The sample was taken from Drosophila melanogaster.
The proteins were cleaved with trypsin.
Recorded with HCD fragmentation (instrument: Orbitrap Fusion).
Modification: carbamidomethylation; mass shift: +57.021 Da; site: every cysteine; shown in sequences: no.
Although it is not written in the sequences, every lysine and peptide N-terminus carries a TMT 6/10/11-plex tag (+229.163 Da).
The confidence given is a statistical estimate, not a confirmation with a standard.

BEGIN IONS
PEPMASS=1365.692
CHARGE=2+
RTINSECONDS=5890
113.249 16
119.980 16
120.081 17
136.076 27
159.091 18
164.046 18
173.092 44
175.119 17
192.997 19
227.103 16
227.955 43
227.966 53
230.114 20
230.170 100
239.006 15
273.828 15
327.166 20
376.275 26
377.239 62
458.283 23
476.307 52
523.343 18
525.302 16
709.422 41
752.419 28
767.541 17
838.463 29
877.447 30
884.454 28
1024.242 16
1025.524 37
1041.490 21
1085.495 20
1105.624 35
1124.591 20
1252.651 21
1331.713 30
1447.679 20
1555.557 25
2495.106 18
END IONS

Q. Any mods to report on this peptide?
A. Modifications to report: none.

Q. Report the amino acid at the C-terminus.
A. K = lysine.

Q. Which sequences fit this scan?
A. FVFECEVTGTPEPAVEWFK, 0.99

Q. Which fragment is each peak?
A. immonium F 120.081 | immonium W 159.091 | whole tag 230.170 | y1 376.275 | b1 377.239 | b2 476.307 | y2 523.343 | y3 709.422 | b4 752.419 | y4 838.463 | b6 1041.490 | y7 1105.624 | y9 1331.713

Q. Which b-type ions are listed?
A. b1, b2, b4 and b6.

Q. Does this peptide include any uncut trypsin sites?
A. Missed sites: 0.

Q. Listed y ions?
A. y1, y2, y3, y4, y7 and y9.